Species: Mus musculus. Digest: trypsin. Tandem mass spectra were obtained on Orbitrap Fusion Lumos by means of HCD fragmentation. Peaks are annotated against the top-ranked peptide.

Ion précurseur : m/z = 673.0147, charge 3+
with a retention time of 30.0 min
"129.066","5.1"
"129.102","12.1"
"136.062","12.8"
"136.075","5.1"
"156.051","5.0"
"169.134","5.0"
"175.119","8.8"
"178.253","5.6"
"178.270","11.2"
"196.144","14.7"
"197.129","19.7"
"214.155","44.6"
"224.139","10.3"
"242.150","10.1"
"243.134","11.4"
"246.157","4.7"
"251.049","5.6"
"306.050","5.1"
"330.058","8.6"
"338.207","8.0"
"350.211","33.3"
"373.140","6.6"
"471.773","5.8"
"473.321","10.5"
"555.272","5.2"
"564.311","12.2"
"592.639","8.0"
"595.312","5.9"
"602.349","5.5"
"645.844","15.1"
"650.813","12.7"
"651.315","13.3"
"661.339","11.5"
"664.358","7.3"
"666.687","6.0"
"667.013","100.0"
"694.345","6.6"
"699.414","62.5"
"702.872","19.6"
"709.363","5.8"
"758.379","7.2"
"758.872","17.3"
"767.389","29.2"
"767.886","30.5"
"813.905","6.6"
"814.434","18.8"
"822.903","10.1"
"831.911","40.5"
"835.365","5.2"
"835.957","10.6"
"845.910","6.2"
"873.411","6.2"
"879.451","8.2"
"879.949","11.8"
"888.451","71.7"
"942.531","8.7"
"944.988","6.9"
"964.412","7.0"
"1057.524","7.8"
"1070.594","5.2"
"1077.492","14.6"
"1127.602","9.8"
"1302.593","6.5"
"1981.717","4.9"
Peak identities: 175.12 = y1 | 246.16 = y2 | 473.32 = y4 | 699.41 = y6 | 350.21 = y6²⁺ | 814.43 = y7 | 942.53 = y8 | 471.77 = y8²⁺ | 1070.59 = y9 | 1127.60 = y10 | 564.31 = y10²⁺ | 645.84 = y11²⁺ | 702.87 = y12²⁺ | 767.39 = y13²⁺ | 831.91 = y14²⁺ | 888.45 = y15²⁺ | 592.64 = y15³⁺ | 944.99 = y16²⁺ | 242.15 = b2 | 694.35 = y12-NH3²⁺ | 758.38 = y13-H2O²⁺ | 758.87 = y13-NH3²⁺ | 822.90 = y14-H2O²⁺ | 879.45 = y15-H2O²⁺ | 879.95 = y15-NH3²⁺ | 224.14 = b2-H2O | 338.21 = b3-NH3 | 595.31 = b5-H2O | 709.36 = b6-H2O | 873.41 = b7-NH3 | 650.81 = b11-H2O²⁺ | 651.32 = b11-NH3²⁺ | 214.16 = a2 | 667.01 = p-H2O³⁺ | 243.13 = int LE | 136.08 = Y immonium | 767.89 = y13²⁺ 13C
Suggested sequence: QILEENYGQKDPEKVAR [secure]
Chemical formula: C87H141N25O30
Monoisotopic mass: 2016.0276 Da
Error: -2.6 ppm
Explained intensity: 76%
Cleavages seen: 14 of 16
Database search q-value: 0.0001
Protein: Farnesyl pyrophosphate synthase (Fdps, Q920E5)
Residues: 284-300
Protein's organism: Mus musculus
Precursor neutral mass: 2016.022 Da
Residues whose order the peaks leave open: P12-E13, K14-V15